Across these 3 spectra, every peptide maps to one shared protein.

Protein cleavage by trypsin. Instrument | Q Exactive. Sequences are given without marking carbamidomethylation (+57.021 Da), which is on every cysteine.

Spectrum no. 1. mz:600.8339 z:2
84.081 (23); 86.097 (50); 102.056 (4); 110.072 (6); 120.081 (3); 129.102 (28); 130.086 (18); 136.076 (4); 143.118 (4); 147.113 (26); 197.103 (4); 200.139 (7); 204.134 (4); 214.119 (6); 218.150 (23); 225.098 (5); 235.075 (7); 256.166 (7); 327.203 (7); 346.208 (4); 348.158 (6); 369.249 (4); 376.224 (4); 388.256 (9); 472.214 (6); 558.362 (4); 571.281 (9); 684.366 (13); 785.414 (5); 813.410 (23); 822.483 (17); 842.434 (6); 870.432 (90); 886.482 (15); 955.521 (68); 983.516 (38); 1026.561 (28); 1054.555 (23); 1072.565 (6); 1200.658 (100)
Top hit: GREEVLEGLAK (99%)
Annotation: y1 147.113; y2 218.150; y4 388.256; b4 472.214; b5 571.281; b6 684.366; b7 813.410; b8 870.432; b9 983.516; b10 1054.555; y1-H2O 129.102; y1-NH3 130.086; y2-H2O 200.139; b2-NH3 197.103; a7 785.414; a8 842.434; a9 955.521; a10 1026.561; parent 1200.658; imm K-NH3 84.081; imm L/I 86.097; imm E 102.056

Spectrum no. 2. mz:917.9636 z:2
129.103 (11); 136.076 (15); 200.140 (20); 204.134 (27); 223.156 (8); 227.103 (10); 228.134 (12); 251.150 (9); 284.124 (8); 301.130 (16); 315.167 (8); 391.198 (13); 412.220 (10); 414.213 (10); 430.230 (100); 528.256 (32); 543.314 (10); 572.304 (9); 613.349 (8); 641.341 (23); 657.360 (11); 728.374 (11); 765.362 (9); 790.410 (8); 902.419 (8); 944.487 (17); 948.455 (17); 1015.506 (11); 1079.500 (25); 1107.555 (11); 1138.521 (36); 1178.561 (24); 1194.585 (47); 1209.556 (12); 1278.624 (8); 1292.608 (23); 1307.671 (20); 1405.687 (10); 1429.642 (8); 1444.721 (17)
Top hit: NLYHLSYGMVNLPEGK (99%)
Annotation: y2 204.134; y4 430.230; y5 543.314; y6 657.360; y9 944.487; y10 1107.555; y11 1194.585; y12 1307.671; y13 1444.721; b2 228.134; b3 391.198; b4 528.256; b5 641.341; b6 728.374; b8 948.455; b9 1079.500; b10 1178.561; b11 1292.608; b12 1405.687; y1-H2O 129.103; y3-H2O 315.167; y4-H2O 412.220; a2 200.140; a5 613.349; internal-HL-CO 223.156; internal-PE 227.103; internal-HL 251.150; internal-PEG 284.124; internal-YH 301.130; internal-LYH 414.213; imm Y 136.076

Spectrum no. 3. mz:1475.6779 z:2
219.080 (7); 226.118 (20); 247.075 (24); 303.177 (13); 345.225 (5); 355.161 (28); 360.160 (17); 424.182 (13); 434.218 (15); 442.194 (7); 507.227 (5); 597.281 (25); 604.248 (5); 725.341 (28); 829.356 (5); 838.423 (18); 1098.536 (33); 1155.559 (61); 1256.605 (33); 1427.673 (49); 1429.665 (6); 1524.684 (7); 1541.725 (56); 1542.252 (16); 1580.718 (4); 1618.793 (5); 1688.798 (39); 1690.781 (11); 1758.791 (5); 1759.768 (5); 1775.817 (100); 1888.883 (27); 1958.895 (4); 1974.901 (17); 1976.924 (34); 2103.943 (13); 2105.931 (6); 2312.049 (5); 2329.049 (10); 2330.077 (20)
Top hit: DMLFNPQESLSFNGNTGPYLQYMGAR (99%)
Annotation: y3 303.177; y4 434.218; y5 597.281; y6 725.341; y7 838.423; y9 1098.536; y10 1155.559; y11 1256.605; y13 1427.673; y14 1541.725; y15 1688.798; y16 1775.817; y17 1888.883; y21 2330.077; b2 247.075; b3 360.160; b4 507.227; b14 1580.718; y14-NH3 1524.684; y16-NH3 1758.791; y18-NH3 1958.895; b5-NH3 604.248; b7-NH3 829.356; a2 219.080; internal-PQ 226.118; internal-PQE 355.161; internal-PQES 442.194

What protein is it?
Arginine--tRNA ligase (argS, A0AAE6IVN8, Treponema phagedenis).

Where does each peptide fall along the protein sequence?
GREEVLEGLAK (279-289), NLYHLSYGMVNLPEGK (372-387), DMLFNPQESLSFNGNTGPYLQYMGAR (449-474).

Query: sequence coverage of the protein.
In residues: 53 of 590, or 9%.